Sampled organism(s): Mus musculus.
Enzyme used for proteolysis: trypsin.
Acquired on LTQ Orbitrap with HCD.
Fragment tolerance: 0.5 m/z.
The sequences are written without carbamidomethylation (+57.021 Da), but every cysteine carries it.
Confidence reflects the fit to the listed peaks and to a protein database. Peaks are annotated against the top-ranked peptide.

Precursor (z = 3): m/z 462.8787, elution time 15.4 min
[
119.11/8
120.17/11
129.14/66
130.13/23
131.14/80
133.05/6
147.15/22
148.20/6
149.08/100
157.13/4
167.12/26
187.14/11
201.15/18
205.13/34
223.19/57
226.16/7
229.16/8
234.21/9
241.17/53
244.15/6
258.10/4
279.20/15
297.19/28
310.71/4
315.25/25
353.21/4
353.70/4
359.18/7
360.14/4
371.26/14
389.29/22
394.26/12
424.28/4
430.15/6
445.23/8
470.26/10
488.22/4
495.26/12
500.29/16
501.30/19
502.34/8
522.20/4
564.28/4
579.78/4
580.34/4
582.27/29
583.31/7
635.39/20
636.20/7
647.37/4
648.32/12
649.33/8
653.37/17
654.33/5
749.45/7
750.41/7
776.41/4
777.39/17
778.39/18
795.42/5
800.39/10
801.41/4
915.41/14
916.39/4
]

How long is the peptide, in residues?
Its length is 12 residues.

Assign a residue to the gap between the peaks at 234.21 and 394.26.
The gap amounts to 160.05; the matching residue is cysteine (C) with carbamidomethylation at residue mass 160.03.

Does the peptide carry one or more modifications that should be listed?
No, none to report.

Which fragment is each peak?
147.15 y1 | 234.21 y2 | 394.26 y3 | 495.26 y4 | 582.27 y5 | 653.37 y6 | 800.39 y7 | 915.41 y8 | 522.20 y9^2 | 579.78 y10^2 | 229.16 b2 | 129.14 y1-H2O | 564.28 y5-H2O | 201.15 a2 | 635.39 y11-H2O^2 or y6-H2O | 120.17 F immonium | 583.31 y5 isotope | 654.33 y6 isotope | 801.41 y7 isotope | 916.39 y8 isotope

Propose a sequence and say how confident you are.
* VEDKDFASTCSK (99%)

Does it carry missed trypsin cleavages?
The missed-cleavage count is 1, with no cut after K4.

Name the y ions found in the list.
y1, y2, y3, y4, y5, y6, y7, y8, y9 and y10.